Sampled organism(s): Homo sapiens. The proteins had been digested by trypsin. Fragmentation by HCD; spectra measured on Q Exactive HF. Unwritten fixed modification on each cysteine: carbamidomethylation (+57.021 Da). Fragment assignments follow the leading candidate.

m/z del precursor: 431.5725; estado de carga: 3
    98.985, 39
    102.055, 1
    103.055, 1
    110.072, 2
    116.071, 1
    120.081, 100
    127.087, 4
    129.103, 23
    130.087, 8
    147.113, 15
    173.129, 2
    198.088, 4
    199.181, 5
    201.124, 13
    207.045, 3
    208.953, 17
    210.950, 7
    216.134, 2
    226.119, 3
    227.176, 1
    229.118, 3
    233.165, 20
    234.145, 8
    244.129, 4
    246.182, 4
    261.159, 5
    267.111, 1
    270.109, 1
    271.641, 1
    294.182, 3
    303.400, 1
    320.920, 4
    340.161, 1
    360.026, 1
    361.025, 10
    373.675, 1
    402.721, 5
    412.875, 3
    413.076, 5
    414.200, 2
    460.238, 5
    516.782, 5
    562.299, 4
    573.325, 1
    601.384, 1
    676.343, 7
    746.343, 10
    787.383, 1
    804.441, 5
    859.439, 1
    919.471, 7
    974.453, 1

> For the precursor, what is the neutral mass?
1291.696 Da, which is the difference m/z − 1.00728 multiplied by 3.

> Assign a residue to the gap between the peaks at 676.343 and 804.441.
A difference of 128.098 is observed; it matches lysine (K), residue mass 128.095.

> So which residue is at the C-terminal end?
Lysine, symbol K.

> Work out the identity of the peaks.
147.113 (y1 +K), 246.182 (y2 +V), 173.129 (y3++ +V), 562.299 (y5 +GC), 676.343 (y6 +N), 804.441 (y7 +K), 402.721 (y7++), 919.471 (y8 +D), 460.238 (y8++), 516.782 (y9++ +I), 573.325 (y10++ +L), 261.159 (b2 +FL), 129.103 (y1-H2O), 130.087 (y1-NH3), 233.165 (a2), 199.181 (int. LI-CO), 201.124 (int. ID-CO), 216.134 (int. DK-CO), 227.176 (int. LI), 229.118 (int. ID), 244.129 (int. DK), 120.081 (imm. F)

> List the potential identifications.
FLIDKNGCVVK, secure, 99%